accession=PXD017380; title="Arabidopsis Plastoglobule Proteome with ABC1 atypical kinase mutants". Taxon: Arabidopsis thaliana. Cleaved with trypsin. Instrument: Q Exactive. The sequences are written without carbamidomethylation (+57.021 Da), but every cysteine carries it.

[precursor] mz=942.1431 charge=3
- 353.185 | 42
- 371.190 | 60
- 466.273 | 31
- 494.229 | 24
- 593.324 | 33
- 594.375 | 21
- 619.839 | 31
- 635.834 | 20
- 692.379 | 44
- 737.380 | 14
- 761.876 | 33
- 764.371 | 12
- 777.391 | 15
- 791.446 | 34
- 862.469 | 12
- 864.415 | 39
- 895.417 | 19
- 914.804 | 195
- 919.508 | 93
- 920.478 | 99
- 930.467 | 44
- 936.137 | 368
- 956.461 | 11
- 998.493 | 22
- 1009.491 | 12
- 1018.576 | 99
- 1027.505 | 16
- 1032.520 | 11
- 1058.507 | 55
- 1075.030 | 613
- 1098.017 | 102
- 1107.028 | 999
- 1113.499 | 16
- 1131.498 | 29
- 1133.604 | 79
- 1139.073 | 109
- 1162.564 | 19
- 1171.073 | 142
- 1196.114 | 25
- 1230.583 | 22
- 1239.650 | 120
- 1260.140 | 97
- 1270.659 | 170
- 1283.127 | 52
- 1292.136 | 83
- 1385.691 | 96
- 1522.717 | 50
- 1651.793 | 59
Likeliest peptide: QIELKPGFLM(ox)EHDHDVGAVVVGFDR [99%]
Precursor mass error: +2.1 ppm
Share of listed intensity explained: 82%
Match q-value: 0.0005
Measured neutral mass: 2823.407 Da
Stretches of unproven order: Q1-I2, G7-F8, L9-M10, G22-R25
Assigned peaks: b3-H2O = 353.185 | b3 = 371.190 | b4-H2O = 466.273 | y4 = 494.229 | b5-H2O = 594.375 | y12++ = 635.834 | y6 = 692.379 | y14++ = 761.876 | y7 = 791.446 | y8 = 862.469 | b15-NH3++ = 895.417 | y9 = 919.508 | precursor-H2O+++ = 936.137 | y17++ = 956.461 | y10 = 1018.576 | y19++ = 1058.507 | y20-CH4SO++ = 1075.030 | y20-H2O++ = 1098.017 | y20++ = 1107.028 | y11 = 1133.604 | y21-CH4SO++ = 1139.073 | y21-NH3++ = 1162.564 | y21++ = 1171.073 | y23-CH4SO++ = 1260.140 | y12 = 1270.659 | y23-H2O++ = 1283.127 | y23++ = 1292.136 | y13 = 1385.691 | y15 = 1651.793